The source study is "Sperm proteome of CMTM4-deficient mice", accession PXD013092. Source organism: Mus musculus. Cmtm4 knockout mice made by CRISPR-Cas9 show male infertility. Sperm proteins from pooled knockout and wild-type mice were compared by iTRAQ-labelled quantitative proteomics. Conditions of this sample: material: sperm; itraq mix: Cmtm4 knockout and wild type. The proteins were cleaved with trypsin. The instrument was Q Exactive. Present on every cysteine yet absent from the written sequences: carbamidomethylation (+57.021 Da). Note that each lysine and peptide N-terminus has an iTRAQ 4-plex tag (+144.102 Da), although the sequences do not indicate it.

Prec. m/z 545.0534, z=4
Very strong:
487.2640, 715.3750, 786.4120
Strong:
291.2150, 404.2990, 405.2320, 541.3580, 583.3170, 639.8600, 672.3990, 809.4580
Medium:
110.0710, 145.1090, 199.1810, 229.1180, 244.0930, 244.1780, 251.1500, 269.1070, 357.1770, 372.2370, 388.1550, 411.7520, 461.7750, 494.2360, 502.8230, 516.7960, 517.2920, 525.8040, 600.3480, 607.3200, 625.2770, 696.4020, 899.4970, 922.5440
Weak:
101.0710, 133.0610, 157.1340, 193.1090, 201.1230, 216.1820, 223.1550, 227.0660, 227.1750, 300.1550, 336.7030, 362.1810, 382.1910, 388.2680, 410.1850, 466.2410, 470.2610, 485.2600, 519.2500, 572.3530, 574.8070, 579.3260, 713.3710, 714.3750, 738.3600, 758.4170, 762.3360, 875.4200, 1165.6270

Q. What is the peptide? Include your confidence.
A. VQDLDALIDQIHMHLK
How sure: 99%

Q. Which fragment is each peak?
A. b5 715.3750 | b3 487.2640 | b6 786.4120 | y3 541.3580 | y8^2 583.3170 | y1 291.2150 | y2 404.2990 | y4 672.3990 | y5 809.4580 | y9^2 639.8600 | y5^2 405.2320 | b4 600.3480 | int QD 244.0930 | int QDL 357.1770 | y7-17^2 517.2920 | imm(H) 110.0710 | int HM 269.1070 | y6^2 461.7750 | b2 372.2370 | int DQIH 494.2360 | y7^2 525.8040 | whole tag 145.1090 | int LI-28 199.1810 | b7 899.4970 | b1 244.1780 | int DL 229.1180 | y10^2 696.4020 | y6 922.5440 | int IH 251.1500 | int IHM 382.1910 | imm(Q) 101.0710 | int DL-28 201.1230 | y8 1165.6270 | int LDA 300.1550 | a4 572.3530 | a1 216.1820 | int IH-28 223.1550 | int IHMH 519.2500 | y4^2 336.7030 | int LI 227.1750 | int LIDQ 470.2610 | y8-17^2 574.8070 | a6 758.4170

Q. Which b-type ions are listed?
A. b1, b2, b3, b4, b5, b6 and b7.

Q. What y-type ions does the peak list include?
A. y1, y2, y3, y4, y5, y6, y7, y8, y9 and y10.